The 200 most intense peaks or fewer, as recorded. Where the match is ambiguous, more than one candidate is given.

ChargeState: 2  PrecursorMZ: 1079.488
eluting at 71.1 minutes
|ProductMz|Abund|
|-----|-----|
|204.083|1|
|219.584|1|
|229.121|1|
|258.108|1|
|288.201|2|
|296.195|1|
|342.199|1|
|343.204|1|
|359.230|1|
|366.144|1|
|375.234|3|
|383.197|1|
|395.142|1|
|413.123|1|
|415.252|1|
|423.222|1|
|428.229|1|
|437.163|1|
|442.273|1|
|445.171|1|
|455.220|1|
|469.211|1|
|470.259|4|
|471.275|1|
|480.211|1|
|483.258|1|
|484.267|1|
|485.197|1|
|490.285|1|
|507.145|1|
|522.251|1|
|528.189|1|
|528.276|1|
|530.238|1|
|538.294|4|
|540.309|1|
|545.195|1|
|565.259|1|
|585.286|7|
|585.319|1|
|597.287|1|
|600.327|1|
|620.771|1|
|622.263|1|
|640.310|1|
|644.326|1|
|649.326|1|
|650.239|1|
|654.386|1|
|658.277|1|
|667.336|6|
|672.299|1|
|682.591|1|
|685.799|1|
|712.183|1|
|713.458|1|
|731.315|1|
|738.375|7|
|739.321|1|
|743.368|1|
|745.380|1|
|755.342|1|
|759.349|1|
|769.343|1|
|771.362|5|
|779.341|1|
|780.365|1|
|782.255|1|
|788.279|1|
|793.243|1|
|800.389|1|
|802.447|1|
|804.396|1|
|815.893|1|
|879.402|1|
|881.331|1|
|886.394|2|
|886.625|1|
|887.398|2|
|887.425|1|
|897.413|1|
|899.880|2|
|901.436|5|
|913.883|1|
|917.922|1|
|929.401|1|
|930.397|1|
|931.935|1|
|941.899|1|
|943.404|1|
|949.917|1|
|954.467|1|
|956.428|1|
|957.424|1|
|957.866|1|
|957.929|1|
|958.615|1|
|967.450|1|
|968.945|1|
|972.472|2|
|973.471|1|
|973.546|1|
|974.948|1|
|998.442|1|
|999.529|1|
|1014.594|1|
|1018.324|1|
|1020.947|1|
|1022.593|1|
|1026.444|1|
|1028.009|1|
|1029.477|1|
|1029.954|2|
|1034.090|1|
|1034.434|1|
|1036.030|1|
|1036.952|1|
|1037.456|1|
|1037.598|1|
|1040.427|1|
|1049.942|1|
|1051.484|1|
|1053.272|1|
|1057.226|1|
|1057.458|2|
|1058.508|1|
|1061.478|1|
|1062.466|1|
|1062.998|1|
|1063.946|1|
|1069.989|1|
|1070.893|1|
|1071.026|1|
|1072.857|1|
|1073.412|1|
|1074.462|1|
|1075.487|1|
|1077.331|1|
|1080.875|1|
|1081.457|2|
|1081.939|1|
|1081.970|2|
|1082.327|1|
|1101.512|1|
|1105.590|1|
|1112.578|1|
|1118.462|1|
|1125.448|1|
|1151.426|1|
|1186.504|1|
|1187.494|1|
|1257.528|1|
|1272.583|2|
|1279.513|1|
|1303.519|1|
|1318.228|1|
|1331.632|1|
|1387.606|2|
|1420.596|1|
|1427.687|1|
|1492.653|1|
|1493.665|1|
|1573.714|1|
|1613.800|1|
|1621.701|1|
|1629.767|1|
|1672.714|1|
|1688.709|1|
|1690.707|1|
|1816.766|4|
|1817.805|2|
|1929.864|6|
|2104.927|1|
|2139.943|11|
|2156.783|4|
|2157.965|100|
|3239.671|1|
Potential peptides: {"VELQDWDGNEAYAEYSIR": "99%"}
Modifications: none; Intensity explained: 70%; Bonds covered: 16 of 17; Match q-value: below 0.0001; Measured neutral mass: 2156.961 Da; Order not fixed by the main ion series: I17-R18
Assignments: 229.12 b2, 288.20 y2, 342.20 b3, 375.23 y3, 470.26 b4, 538.29 y4, 545.20 internal-QDWD, 585.29 b5, 649.33 y5-H2O, 667.34 y5, 685.80 y12-NH3^2, 738.38 y6, 743.37 a6, 771.36 b6, 886.39 b7, 887.40 b7 isotope, 899.88 y15-H2O^2, 901.44 y7, 943.40 b8, 954.47 y8-H2O, 956.43 y16-H2O^2, 972.47 y8, 973.47 y8 isotope, 1020.95 y17-H2O^2, 1029.95 y17^2, 1040.43 b9-NH3, 1057.46 b9, 1101.51 y9, 1186.50 b10, 1257.53 b11, 1272.58 y11, 1387.61 y12, 1420.60 b12, 1688.71 y14, 1816.77 y15, 1929.86 y16, 2157.97 precursor

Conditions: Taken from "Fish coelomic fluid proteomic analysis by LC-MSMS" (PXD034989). Protein cleavage by trypsin. Acquisition instrument: timsTOF Pro.